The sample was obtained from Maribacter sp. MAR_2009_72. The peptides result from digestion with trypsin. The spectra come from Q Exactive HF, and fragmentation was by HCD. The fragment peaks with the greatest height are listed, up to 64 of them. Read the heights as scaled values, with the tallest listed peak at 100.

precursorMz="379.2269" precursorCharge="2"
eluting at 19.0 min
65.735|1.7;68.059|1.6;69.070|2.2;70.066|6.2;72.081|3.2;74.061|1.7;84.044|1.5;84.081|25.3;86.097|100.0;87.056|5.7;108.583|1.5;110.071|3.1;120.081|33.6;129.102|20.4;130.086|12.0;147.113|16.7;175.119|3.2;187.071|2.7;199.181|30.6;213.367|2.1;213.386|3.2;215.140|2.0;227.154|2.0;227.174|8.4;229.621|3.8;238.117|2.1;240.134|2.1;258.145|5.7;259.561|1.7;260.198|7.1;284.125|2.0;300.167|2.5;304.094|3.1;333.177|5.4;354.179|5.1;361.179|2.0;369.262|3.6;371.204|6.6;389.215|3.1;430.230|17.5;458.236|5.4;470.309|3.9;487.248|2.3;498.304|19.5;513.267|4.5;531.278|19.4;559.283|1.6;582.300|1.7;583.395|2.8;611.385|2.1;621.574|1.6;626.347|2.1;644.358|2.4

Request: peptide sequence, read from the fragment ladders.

Taking the precursor at m/z 379.2269 with its charge of 2+, we get a neutral mass of 756.439 Da.

y-ion series, C-terminus onward, starting at 19.018 (water plus a proton):
y1 147.113: +128.095 = K
y(n) 333.177: +186.064 = tentatively W, or A + D, or E + G, order unknown
y(n) 430.230: +97.053 = P
y(n) 531.278: +101.048 = T
y(n) 644.358: +113.080 = L/I
Difference between MH+ and the last y ion: 113.09 = L/I

Putting the steps together: LLTP<gap 186.064>K. This is not a full sequence. Read L as L or I.

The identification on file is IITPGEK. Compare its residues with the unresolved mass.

GE accounts for the 186.064 gap (calc. 186.064).
The peptide's calculated mass is 756.438 Da.

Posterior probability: 99%
Ion assignments:
P immonium 70.066
T immonium 74.061
E-18 immonium 84.044
K-17 immonium 84.081
L/I immonium 86.097
y1-18 129.102
y1-17 130.086
y1 147.113
internal GE 187.071
a2 199.181
internal IT 215.140
b2 227.174
y2-18 258.145
internal PGE 284.125
y3 333.177
y4 430.230
y5-18 513.267
y5 531.278
y6-18 626.347
y6 644.358